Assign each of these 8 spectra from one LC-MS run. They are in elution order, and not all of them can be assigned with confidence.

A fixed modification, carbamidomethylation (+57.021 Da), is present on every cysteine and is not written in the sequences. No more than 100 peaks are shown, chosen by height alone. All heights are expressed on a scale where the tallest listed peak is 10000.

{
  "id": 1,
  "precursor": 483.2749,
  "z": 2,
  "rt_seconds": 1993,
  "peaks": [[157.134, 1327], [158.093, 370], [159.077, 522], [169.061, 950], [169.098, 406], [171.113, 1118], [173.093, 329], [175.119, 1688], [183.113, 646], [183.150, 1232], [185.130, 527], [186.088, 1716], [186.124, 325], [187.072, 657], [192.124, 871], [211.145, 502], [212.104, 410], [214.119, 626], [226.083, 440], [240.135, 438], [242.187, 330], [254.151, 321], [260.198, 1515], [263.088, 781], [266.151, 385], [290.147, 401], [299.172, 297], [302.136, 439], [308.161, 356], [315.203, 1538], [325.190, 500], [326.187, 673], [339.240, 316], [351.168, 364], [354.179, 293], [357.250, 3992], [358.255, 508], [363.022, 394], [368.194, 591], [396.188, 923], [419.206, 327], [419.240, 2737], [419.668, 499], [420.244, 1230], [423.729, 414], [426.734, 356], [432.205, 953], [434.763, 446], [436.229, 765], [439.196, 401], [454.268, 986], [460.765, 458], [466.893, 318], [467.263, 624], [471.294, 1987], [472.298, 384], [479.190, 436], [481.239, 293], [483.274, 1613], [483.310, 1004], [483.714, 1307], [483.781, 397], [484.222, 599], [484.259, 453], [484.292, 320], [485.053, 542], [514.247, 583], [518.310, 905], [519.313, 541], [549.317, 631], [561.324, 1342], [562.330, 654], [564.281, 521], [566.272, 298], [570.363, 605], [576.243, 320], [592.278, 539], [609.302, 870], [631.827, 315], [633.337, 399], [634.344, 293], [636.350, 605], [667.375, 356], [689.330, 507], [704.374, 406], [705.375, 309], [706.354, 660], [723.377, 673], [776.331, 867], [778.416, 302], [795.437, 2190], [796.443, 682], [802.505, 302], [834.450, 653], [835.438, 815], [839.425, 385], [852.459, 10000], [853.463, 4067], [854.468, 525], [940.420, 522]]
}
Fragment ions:
y2 +IK 260.198
y3 +P 357.250
y4 +N 471.294
y5 +V 570.363
y6 +N[Ammonia-loss] 667.375
y7 +Q 795.437
y8 +G 852.459
y8++ 426.734
b2 +IG 171.113
b3 +Q 299.172
b4 +N[Ammonia-loss] 396.188
b6 +VN 609.302
b7 +P 706.354
y2-H2O 242.187
y3-H2O 339.240
y4-NH3 454.268
y7-NH3 778.416
y8-NH3 835.438
b6-NH3 592.278
b7-NH3 689.330
a4 368.194
prec++ 483.274
int(NPI) 325.190
int(QN[Ammonia-loss]VN) 439.196
y3 isotope 358.255
y4 isotope 472.298
y7 isotope 796.443
y8 isotope 853.463
y8 2nd isotope 854.468
Peptide: IGQN[Ammonia-loss]VNPIK
Confidence in the match: more likely than not

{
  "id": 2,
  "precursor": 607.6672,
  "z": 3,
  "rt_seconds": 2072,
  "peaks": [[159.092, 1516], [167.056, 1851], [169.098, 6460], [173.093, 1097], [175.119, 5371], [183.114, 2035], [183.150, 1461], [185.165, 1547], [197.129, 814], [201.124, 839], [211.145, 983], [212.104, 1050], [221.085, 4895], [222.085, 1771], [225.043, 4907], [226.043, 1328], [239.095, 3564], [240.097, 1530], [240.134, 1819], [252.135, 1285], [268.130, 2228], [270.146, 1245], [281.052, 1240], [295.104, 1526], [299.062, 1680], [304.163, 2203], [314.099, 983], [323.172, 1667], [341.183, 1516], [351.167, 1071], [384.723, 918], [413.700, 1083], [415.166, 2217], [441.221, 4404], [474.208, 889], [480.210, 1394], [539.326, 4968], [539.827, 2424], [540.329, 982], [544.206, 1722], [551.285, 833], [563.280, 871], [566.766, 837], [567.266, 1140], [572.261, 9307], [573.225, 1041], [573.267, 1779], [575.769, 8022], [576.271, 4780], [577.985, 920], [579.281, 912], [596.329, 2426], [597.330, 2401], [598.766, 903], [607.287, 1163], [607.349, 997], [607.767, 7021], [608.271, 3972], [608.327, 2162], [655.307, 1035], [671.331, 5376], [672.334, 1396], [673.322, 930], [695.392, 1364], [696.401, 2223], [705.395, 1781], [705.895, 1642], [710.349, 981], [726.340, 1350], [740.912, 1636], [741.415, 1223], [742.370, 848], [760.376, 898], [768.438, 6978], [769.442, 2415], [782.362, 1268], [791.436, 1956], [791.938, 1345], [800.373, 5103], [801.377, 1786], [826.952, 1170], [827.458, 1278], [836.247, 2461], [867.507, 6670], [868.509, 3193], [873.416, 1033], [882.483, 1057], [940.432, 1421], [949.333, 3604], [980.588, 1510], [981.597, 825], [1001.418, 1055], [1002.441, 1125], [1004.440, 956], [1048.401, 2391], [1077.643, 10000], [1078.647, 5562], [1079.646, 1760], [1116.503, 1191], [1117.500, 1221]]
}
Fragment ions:
y1 +R 175.119
y2 +E 304.163
y6 768.438
y6++ 384.723
y7 +V 867.507
y8 +I 980.588
y9 +P 1077.643
y9++ 539.326
y13++ 705.395
y14++ +A 740.912
y15++ +T 791.436
y16++ +A 826.952
b2 +AP 169.098
b3 +A 240.134
b4 +T 341.183
b4-H2O 323.172
b9-H2O 726.340
b15-NH3++ 695.392
int(PAT-H2O) 252.135
int(PAT) 270.146
y9++ isotope 539.827
y9++ 2nd isotope 540.329
y13++ isotope 705.895
y14++ isotope 741.415
y6 isotope 769.442
y15++ isotope 791.938
y16++ isotope 827.458
y7 isotope 868.509
y8 isotope 981.597
y9 isotope 1078.647
y9 2nd isotope 1079.646
Peptide: APATAGSSTPIVKPKE[Dehydrated]ER
Confidence in the match: more likely than not
Next best: APATAGSSTPIVKPKEE[Dehydrated]R (less likely)
Positional isomers that this scan does not fully resolve.

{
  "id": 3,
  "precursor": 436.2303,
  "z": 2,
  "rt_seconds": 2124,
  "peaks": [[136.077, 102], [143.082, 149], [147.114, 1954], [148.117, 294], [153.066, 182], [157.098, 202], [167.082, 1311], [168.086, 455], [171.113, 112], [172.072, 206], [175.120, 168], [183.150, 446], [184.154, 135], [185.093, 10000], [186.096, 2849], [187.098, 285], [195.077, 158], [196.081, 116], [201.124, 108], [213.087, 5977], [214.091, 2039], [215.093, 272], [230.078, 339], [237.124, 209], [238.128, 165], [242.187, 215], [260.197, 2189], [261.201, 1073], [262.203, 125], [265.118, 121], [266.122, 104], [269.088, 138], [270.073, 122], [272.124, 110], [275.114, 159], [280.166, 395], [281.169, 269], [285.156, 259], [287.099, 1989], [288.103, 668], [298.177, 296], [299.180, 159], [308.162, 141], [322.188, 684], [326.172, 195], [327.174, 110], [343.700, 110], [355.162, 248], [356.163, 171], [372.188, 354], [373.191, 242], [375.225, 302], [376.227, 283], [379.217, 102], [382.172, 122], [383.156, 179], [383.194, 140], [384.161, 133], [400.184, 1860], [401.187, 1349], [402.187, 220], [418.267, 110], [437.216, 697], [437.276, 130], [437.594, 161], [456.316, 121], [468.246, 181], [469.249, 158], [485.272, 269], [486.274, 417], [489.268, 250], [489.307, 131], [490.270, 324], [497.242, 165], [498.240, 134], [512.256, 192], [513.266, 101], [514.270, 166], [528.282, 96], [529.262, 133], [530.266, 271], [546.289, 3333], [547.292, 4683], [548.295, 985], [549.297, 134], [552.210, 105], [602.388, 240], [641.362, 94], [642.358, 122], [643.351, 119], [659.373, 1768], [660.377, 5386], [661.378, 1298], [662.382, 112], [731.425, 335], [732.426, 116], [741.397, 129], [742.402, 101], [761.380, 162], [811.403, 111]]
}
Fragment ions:
y1 +K 147.114
y2 +I 260.197
y3 +D 375.225
y4 +N 489.268
y5 +G 546.289
y6 +L 659.373
b2 +[Delta:H(2)C(2)]-DA 213.087
b3 +L 326.172
b4 +G 383.194
b5 +N 497.242
y2-H2O 242.187
y5-H2O 528.282
y5-NH3 529.262
y6-H2O 641.362
b2-H2O 195.077
b3-H2O 308.162
a2 185.093
a3 298.177
int(LG) 171.113
int(GN) 172.072
int(ND) 230.078
int(LGN) 285.156
int(GND) 287.099
int(LGND) 400.184
y1 isotope 148.117
a2 isotope 186.096
a2 2nd isotope 187.098
b2 isotope 214.091
b2 2nd isotope 215.093
int(GND) isotope 288.103
Peptide: [Delta:H(2)C(2)]-DALGNDIK
Confidence in the match: highly likely
Protein match: Cytochrome b6-f complex iron-sulfur subunit, chloroplastic (petC, P49728)
Residues: 84-91

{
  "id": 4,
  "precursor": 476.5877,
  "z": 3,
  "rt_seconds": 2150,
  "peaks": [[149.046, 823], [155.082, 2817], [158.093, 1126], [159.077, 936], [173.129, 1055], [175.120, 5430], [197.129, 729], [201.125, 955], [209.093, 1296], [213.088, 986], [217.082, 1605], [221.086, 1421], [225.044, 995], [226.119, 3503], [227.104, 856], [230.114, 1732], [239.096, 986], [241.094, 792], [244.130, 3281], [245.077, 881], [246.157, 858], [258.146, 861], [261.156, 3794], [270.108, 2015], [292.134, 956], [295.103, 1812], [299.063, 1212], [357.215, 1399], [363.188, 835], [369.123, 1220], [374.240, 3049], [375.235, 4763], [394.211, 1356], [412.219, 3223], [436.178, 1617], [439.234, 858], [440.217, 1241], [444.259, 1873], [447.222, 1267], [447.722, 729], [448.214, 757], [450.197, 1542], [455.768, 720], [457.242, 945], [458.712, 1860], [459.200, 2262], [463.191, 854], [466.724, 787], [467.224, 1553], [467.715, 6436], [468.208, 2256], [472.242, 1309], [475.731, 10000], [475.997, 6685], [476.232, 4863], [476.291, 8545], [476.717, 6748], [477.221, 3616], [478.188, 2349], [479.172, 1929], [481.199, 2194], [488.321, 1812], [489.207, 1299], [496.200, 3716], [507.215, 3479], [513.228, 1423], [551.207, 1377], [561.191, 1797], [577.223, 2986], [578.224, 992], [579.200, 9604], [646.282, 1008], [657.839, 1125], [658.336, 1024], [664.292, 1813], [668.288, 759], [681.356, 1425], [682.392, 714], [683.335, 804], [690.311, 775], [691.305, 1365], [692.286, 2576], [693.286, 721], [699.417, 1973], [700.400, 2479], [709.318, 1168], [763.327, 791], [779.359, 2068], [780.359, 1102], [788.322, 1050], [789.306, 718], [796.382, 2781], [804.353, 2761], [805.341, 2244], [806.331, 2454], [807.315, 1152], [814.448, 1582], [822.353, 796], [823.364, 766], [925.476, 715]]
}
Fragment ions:
y1 +R 175.120
y3 +SL 375.235
y4 +L 488.321
y6 +QT[Dehydrated] 699.417
y7 +D 814.448
y11++ 657.839
b3 +IKD 357.215
y1-NH3 158.093
y6-NH3 682.392
y8-NH3 925.476
y11++ isotope 658.336
Peptide: IKDEQDQT[Dehydrated]LSLR
Confidence in the match: less likely
Next best: IKDEQD[Dehydrated]QTLSLR (less likely)
Positional isomers that this scan does not fully resolve.

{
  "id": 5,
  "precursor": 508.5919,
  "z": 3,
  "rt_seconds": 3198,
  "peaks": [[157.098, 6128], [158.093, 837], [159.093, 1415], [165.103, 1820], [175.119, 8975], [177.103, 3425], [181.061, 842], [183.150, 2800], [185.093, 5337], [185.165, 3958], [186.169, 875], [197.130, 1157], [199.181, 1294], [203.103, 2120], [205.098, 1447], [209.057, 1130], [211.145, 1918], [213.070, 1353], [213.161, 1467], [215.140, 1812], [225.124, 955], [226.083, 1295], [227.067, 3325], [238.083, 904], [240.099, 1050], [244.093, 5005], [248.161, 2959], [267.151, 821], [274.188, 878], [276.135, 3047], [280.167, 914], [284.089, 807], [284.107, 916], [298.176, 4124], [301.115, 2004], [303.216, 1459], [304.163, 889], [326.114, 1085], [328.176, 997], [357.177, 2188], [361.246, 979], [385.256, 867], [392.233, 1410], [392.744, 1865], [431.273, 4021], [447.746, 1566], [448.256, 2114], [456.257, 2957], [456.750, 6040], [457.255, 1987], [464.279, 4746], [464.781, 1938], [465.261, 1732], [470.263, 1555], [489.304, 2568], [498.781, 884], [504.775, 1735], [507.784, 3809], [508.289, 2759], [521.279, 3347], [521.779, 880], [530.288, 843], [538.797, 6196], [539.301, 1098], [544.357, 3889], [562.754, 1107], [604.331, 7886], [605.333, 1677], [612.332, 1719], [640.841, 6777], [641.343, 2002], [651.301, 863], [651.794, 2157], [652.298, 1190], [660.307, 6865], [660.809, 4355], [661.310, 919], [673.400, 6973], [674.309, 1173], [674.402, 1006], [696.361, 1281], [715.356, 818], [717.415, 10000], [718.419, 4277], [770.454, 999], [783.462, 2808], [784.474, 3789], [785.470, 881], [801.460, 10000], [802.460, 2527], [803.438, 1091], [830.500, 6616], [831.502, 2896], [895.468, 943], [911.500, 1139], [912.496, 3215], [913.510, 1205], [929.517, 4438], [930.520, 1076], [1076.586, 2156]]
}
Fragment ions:
y1 +R 175.119
y2 +K 303.216
y3 +Q 431.273
y4 +I 544.357
y5 +E 673.400
y6 +Q 801.460
y7 +Q 929.517
y7++ 465.261
y8 +F 1076.586
y8++ 538.797
y9++ +F 612.332
y10++ +G 640.841
b2 +DQ 244.093
b3 +G 301.115
y1-NH3 158.093
y7-H2O 911.500
y7-NH3 912.496
y7-H2O++ 456.257
y7-NH3++ 456.750
y8-NH3++ 530.288
y11-NH3++ 696.361
b2-H2O 226.083
b2-NH3 227.067
b3-NH3 284.089
y7-NH3++ isotope 457.255
y8++ isotope 539.301
y10++ isotope 641.343
y5 isotope 674.402
y6 isotope 802.460
y7 isotope 930.520
Peptide: DQGFFQQEIQKR
Confidence in the match: almost certain
Protein match: Photosystem II CP47 reaction center protein (psbB, P37255)
Residues: 276-287

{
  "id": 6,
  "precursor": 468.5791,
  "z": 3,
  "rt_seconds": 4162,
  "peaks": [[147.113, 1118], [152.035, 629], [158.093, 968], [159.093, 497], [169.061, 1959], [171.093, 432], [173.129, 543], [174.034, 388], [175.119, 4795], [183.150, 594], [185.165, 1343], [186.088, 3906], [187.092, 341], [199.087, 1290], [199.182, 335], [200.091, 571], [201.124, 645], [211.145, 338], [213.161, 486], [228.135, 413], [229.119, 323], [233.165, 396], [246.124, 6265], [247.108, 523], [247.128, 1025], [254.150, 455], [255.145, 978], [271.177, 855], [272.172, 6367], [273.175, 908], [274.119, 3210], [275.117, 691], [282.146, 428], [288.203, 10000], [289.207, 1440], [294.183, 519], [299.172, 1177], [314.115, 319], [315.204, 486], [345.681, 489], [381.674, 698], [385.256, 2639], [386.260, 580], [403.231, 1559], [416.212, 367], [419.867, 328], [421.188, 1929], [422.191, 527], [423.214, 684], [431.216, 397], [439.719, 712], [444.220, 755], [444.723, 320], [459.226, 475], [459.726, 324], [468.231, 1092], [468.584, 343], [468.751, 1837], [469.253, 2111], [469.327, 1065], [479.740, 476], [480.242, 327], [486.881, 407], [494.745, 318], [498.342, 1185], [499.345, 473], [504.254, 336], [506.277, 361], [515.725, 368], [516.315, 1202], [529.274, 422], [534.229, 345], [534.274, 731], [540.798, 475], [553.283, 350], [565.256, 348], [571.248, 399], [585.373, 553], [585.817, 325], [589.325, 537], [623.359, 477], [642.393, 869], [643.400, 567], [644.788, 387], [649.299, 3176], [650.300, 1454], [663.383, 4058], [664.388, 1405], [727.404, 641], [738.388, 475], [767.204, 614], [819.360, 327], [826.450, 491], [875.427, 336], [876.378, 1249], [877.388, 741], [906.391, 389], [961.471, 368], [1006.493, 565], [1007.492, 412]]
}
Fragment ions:
y1 +R 175.119
y2 +P 272.172
y3 +L 385.256
y4 +L 498.342
y5 +S 585.373
y6 +G 642.393
y8++ +PD[Cation:Al] 439.719
y10 +AG 1006.493
y11++ +V 553.283
b2 +GQ 186.088
b3 +L 299.172
b7 623.359
b9 +D[Cation:Al]G 819.360
b10 +S 906.391
y2-NH3 255.145
y9-H2O++ 459.226
y10-H2O++ 494.745
b2-NH3 169.061
b3-NH3 282.146
a2 158.093
a3 271.177
prec+++ 468.584
int(VAG) 228.135
b2 isotope 187.092
y2 isotope 273.175
y3 isotope 386.260
y9-H2O++ isotope 459.726
y4 isotope 499.345
y6 isotope 643.400
y10 isotope 1007.492
Peptide: GQLVAGPDGSLLPR with an aluminium ion in place of three protons (+23.958 Da) (unlocalised)
Confidence in the match: highly likely
Protein match: Ferroxidase-like protein (FOX1, Q8LL91)
Residues: 979-992

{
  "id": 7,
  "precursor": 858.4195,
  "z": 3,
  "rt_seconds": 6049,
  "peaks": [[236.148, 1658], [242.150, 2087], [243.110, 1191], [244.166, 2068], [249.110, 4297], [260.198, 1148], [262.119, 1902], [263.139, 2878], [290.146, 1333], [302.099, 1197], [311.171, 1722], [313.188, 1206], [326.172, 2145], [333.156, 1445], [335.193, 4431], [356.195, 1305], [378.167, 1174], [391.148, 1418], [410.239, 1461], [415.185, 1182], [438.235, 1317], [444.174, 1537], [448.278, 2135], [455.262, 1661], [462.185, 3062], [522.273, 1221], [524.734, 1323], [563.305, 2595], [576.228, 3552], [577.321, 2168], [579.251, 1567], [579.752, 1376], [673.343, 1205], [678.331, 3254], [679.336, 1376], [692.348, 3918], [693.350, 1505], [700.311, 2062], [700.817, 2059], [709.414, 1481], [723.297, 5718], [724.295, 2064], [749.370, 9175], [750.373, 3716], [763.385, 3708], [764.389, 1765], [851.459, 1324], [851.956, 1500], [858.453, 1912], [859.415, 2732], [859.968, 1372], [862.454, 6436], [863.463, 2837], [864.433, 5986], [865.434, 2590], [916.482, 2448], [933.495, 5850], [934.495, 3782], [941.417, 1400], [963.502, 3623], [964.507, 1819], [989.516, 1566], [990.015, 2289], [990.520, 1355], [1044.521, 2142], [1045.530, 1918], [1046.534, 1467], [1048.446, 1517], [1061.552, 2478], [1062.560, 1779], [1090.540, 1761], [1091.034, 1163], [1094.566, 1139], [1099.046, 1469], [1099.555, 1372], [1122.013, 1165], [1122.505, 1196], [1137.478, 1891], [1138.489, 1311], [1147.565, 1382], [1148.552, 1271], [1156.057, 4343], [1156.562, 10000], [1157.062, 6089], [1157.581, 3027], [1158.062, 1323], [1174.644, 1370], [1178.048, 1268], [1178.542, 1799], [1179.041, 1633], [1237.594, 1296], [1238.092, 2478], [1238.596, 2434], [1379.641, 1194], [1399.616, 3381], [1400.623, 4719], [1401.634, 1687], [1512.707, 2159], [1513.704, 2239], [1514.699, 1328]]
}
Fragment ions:
y3 +TSK 335.193
y4 +I 448.278
y5 +D 563.305
y6 +D 678.331
y7 +A 749.370
y8 +I 862.454
y9 +A 933.495
y10 +Q 1061.552
y11 +I 1174.644
y15++ 851.459
y17++ +FE 989.516
y19++ +DW[Dioxidation] 1156.057
y20++ +Y 1237.594
b2 +VY 263.139
b3 +D 378.167
b8++ 579.251
b10 +LE 1399.616
b10++ 700.311
b11 +I 1512.707
y10-NH3 1044.521
y10-H2O++ 522.273
int(ADD) 302.099
int(IQA) 313.188
int(IADD) 415.185
b8++ isotope 579.752
y6 isotope 679.336
b10++ isotope 700.817
y7 isotope 750.373
y15++ isotope 851.956
y8 isotope 863.463
y9 isotope 934.495
y17++ isotope 990.015
y17++ 2nd isotope 990.520
y10-NH3 isotope 1045.530
y10-NH3 2nd isotope 1046.534
y10 isotope 1062.560
y19++ isotope 1156.562
y19++ 2nd isotope 1157.062
y20++ isotope 1238.092
y20++ 2nd isotope 1238.596
b10 isotope 1400.623
b10 2nd isotope 1401.634
b11 isotope 1513.704
b11 2nd isotope 1514.699
Peptide: VYDW[Dioxidation]FEERLEIQAIADDITSK
Confidence in the match: highly likely
Protein match: Cytochrome b6 (petB, Q00471)
Residues: 4-24

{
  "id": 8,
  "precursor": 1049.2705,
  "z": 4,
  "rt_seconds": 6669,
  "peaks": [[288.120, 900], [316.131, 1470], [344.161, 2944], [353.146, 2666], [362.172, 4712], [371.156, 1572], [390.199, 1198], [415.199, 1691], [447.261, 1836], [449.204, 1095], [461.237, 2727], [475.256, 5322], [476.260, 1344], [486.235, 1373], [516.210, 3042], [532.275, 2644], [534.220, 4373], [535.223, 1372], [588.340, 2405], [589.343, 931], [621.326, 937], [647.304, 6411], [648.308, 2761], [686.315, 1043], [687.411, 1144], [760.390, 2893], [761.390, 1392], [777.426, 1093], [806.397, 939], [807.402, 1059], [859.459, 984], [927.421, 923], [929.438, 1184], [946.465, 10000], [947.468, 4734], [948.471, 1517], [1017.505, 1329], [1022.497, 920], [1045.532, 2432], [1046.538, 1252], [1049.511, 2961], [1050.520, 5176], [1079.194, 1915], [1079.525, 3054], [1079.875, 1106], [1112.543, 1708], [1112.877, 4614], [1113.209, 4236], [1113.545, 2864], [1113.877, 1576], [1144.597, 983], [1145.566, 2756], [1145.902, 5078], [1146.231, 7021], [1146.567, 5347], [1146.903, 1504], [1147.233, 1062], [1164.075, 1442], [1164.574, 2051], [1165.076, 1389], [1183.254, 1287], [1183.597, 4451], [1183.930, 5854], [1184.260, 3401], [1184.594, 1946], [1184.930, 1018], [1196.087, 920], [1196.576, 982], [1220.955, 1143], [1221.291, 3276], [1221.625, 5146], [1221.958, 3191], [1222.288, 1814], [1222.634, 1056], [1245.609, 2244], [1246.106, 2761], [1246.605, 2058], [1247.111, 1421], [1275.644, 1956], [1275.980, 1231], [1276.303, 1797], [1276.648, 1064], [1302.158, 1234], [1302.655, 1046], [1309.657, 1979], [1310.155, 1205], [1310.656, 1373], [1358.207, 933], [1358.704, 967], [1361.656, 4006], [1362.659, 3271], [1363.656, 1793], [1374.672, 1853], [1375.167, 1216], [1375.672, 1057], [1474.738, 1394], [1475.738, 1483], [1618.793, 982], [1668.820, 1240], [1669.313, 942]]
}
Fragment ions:
y3 +ENK 390.199
y4 +A 461.237
y5 +A 532.275
y8 +PW[Dioxidation]V 946.465
y9 +V 1045.532
y10 +V 1144.597
y12 +GC 1361.656
y13 +L 1474.738
y14++ +H 806.397
y21++ 1164.075
y22++ +Y 1245.609
y23++ +K 1309.657
y30+++ 1112.543
y31+++ +V 1145.566
y32+++ +I 1183.254
y33+++ +L 1220.955
b4 371.156
b5 +Y 534.220
b6 +L 647.304
b7 +I 760.390
b8 +V 859.459
b28+++ 1017.505
y8-NH3 929.438
b4-H2O 353.146
b5-H2O 516.210
int(TAD) 288.120
int(PW[Dioxidation]) 316.131
int(PTY-H2O) 344.161
int(PTY) 362.172
int(VPW[Dioxidation]) 415.199
int(PTYL) 475.256
int(PW[Dioxidation]VA) 486.235
int(PTYLI) 588.340
int(PW[Dioxidation]VAAE) 686.315
int(PTYLIV) 687.411
int(PTYL) isotope 476.260
b5 isotope 535.223
int(PTYLI) isotope 589.343
b6 isotope 648.308
b7 isotope 761.390
y8 isotope 947.468
y8 2nd isotope 948.471
y9 isotope 1046.538
y30+++ isotope 1112.877
y30+++ 2nd isotope 1113.209
y30+++ 3rd isotope 1113.545
y31+++ isotope 1145.902
y31+++ 2nd isotope 1146.231
y31+++ 3rd isotope 1146.567
y21++ isotope 1164.574
y21++ 2nd isotope 1165.076
y32+++ isotope 1183.597
y32+++ 2nd isotope 1183.930
y32+++ 3rd isotope 1184.260
y33+++ isotope 1221.291
y33+++ 2nd isotope 1221.625
y33+++ 3rd isotope 1221.958
y22++ isotope 1246.106
y22++ 2nd isotope 1246.605
y22++ 3rd isotope 1247.111
y23++ isotope 1310.155
y23++ 2nd isotope 1310.656
y12 isotope 1362.659
y12 2nd isotope 1363.656
y13 isotope 1475.738
Peptide: GDPTYLIVTADSTIEKYGLNAVCTHLGCVVPW[Dioxidation]VAAENK
Confidence in the match: highly likely
Protein match: Cytochrome b6-f complex iron-sulfur subunit, chloroplastic (petC, P49728)
Residues: 112-149

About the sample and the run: The sample comes from Chlamydomonas reinhardtii. Cleavage enzyme: trypsin. Acquisition instrument: Orbitrap Exploris 480.